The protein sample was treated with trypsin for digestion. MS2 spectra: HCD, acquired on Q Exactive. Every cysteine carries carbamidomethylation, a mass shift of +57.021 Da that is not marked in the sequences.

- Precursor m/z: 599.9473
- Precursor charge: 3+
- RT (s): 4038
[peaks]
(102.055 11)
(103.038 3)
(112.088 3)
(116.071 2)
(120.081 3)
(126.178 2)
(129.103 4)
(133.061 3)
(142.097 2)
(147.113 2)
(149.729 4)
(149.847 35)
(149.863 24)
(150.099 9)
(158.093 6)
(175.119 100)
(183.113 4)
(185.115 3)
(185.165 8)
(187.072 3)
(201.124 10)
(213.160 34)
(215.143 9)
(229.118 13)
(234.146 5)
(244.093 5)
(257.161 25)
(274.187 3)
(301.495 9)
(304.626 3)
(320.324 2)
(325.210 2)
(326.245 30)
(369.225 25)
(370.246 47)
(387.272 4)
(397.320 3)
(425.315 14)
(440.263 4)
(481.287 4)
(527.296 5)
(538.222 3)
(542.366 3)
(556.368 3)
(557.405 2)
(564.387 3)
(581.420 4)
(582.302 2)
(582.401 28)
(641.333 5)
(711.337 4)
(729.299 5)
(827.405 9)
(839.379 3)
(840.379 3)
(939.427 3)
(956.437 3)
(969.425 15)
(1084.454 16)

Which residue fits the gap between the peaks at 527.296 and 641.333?
Delta = 114.037; match: asparagine (N) (residue mass 114.043).

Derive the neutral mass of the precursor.
(m/z − 1.00728) × 3 = 1796.820 Da.

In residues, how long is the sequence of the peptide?
Residue count: 16.

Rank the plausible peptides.
DQEQVEIEGENSAPPR
Certainty: 99%

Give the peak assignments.
y1 175.119, y3 369.225, y3^2 185.115, y4 440.263, y5 527.296, y6 641.333, y8 827.405, y9 956.437, b2 244.093, b6 729.299, y1-NH3 158.093, y9-NH3 939.427, imm E 102.055, imm R-NH3 112.088

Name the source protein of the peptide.
DET1- and DDB1-associated protein 1 (DDA1, Q5ZK14, Gallus gallus), residues 73 to 88.

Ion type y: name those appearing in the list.
y1, y3, y4, y5, y6, y8 and y9.